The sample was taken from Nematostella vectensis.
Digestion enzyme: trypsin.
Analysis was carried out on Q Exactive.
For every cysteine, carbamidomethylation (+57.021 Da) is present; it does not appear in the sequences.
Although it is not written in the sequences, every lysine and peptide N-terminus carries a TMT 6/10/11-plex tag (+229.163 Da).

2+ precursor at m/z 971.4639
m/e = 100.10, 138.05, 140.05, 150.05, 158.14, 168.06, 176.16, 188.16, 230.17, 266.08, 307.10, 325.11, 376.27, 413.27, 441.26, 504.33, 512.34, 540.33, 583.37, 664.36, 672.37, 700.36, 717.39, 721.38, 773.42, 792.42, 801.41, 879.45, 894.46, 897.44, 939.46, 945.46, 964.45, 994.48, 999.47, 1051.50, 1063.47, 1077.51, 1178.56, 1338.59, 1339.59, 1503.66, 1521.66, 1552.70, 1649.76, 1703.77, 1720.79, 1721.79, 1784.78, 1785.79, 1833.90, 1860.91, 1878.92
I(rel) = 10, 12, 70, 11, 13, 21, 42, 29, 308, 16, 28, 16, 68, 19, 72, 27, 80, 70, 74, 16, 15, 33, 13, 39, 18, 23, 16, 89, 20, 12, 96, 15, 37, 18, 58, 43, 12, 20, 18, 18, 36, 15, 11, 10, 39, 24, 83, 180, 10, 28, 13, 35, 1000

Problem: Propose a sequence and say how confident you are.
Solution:
1. PNVCTM[Oxidation]DSAGCQK (secure, 99%)

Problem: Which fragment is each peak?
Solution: 230.17 intact tag; 939.46 parent-CH4SO++; 879.45 y_6+; 512.34 a_3+; 441.26 b_2+; 540.33 b_3+; 376.27 y_1+; 999.47 b_7-CH4SO+; 721.38 y_4+; 700.36 b_4+; 504.33 y_2+; 792.42 y_5+; 1077.51 y_8-CH4SO+; 413.27 a_2+; 1178.56 y_9-CH4SO+; 994.48 y_7+; 1338.59 y_10-CH4SO+; 773.42 a_5+; 801.41 b_5+; 664.36 y_3+; 672.37 a_4+; 1063.47 b_7+

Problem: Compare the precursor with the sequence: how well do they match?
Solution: That is an error of -1.4 ppm, since the calculated m/z is 971.4653.